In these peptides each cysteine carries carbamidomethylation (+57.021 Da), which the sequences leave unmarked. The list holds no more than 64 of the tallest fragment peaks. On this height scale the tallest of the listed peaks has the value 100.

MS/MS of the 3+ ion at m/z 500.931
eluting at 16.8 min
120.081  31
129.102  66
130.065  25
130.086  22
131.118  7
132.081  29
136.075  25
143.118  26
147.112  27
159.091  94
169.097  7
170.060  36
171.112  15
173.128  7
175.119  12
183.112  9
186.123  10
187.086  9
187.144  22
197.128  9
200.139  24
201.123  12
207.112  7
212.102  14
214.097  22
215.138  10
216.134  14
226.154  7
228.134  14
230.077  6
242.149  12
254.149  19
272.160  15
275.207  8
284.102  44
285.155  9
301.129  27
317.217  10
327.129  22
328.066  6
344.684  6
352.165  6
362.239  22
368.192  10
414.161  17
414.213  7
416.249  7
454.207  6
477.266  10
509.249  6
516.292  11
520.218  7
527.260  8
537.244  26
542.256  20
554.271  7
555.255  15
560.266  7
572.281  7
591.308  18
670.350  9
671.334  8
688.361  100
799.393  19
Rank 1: WNLGTLQPNDSKK [0.99]
Modifications: none
Formula: C66H105N19O21
Calculated mass: 1499.7732 Da
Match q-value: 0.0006
Neutral mass: 1499.771 Da
Peak annotations:
mz,ion
129.102,y(1)-H2O
130.086,y(1)-NH3
147.112,y(1)
159.091,W immonium
254.149,int. LGT-H2O
272.160,int. LGT
275.207,y(2)
284.102,b(2)-NH3
285.155,int. NLG
301.129,b(2)
327.129,int. PND
344.684,y(6) 2+
362.239,y(3)
414.161,int. PNDS
414.213,b(3)
454.207,b(4)-NH3
477.266,y(4)
542.256,int. PNDSK
554.271,b(5)-H2O
555.255,b(5)-NH3
572.281,b(5)
591.308,y(5)
670.350,y(6)-H2O
671.334,y(6)-NH3
688.361,y(6)
799.393,y(7)-NH3

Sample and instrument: Species in the dataset: Candidatus Kuenenia stuttgartensis and Candidatus Brocadia sapporoensis. Sample conditions: material: enrichment culture biomass. The proteins underwent trypsin digestion. Acquired on Q Exactive with HCD.